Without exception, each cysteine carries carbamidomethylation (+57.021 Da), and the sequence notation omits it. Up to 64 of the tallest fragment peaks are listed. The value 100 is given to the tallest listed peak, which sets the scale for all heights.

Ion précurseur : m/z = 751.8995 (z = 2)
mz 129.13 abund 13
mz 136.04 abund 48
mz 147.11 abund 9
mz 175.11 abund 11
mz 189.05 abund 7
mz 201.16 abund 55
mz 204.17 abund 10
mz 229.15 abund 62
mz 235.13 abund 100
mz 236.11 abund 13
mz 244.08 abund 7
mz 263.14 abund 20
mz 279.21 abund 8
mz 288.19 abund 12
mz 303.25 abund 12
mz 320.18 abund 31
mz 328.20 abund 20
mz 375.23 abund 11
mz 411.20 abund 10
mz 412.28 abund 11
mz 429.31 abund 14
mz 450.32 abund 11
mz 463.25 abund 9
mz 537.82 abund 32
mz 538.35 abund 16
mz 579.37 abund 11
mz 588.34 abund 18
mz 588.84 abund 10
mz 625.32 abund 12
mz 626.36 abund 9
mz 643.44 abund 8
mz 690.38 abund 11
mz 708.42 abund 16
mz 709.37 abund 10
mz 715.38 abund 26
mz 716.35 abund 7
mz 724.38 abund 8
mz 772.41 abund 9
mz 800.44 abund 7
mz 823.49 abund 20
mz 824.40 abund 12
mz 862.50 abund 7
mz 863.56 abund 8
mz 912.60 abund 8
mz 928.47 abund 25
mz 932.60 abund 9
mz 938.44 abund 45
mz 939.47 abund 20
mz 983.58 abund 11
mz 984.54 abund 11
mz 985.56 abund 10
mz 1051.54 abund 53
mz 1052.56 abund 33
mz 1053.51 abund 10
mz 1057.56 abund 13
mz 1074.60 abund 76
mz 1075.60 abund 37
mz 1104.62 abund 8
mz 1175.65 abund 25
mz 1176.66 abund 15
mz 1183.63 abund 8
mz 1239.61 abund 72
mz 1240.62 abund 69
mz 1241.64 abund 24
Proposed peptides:
* DLVTPENANVFVGK (very high, 99%)
PTMs: none; Elemental formula: C67H107N17O22; Calculated mass: 1501.7777 Da; Error: +4.5 ppm; Explained intensity: 35%; From protein: NADH-quinone oxidoreductase, B subunit (Nmar_0277, A9A345); Precursor neutral mass: 1501.784 Da
Fragment ions:
1074.60 y(10)
229.15 b(2)
201.16 a(2)
1075.60 y(10) iso1
537.82 y(10) 2+
1175.65 y(11)
328.20 b(3)
823.49 b(8)-NH3
588.34 y(11) 2+
1176.66 y(11) iso1
429.31 b(4)
1057.56 y(10)-NH3
129.13 y(1)-H2O
824.40 b(8)-NH3 iso1
303.25 y(3)
450.32 y(4)
411.20 b(4)-H2O
204.17 y(2)
147.11 y(1)
1183.63 b(11)-NH3

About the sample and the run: Organism of origin: Nitrosopumilus maritimus SCM1. Sample details: strain: SCM1; material: whole cells; medium: trace metal clean medium with 1 mM ammonia. The protein sample was treated with trypsin for digestion. The spectra were recorded on Orbitrap Fusion. Expect fragment mass errors of up to 0.5 m/z.